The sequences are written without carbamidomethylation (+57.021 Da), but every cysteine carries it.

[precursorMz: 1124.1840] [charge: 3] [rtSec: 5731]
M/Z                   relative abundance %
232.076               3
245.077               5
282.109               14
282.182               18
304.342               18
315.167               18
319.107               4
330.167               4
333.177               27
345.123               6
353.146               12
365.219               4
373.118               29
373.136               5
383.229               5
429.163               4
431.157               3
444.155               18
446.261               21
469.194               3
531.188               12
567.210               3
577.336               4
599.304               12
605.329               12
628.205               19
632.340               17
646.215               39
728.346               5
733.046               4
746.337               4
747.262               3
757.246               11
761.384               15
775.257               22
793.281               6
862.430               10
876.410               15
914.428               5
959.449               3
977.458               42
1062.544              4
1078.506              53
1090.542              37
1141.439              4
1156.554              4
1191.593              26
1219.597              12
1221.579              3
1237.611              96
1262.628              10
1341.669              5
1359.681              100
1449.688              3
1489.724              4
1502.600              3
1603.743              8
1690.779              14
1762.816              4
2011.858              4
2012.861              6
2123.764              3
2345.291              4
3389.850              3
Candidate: KSELFQEDLFPDCASDEPALTTDEWLEGK (confidence 99%)
PTMs: only the fixed ones | Chemical formula: C148H220N34O54S | Calculated monoisotopic mass: 3369.5235 Da | Share of listed intensity explained: 81% | Bonds covered: 17 of 28 | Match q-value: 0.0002
Peak annotations: 232.08 int(CA), 245.08 int(ED), 282.18 int(PAL), 315.17 y3-H2O, 319.11 int(CAS), 330.17 int(SEL), 333.18 y3, 373.12 int(PDC), 373.14 int(QED), 383.23 int(PALT), 429.16 int(SDEP), 431.16 int(DEW), 444.16 int(PDCA), 446.26 y4, 531.19 int(PDCAS), 577.34 a5, 599.30 int(PALTTD), 605.33 b5, 632.34 y5, 646.22 int(PDCASD), 761.38 y6, 862.43 b7, 876.41 y7, 959.45 b8-H2O, 977.46 b8, 1062.54 a9, 1078.51 y9, 1090.54 b9, 1191.59 y10, 1219.60 b10-H2O, 1237.61 b10, 1262.63 y11, 1341.67 y12-H2O, 1359.68 y12, 1449.69 b12, 1603.74 y14, 1690.78 y15, 2011.86 b17, 2012.86 b17 isotope

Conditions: Enzyme: trypsin. Acquisition instrument: Q Exactive.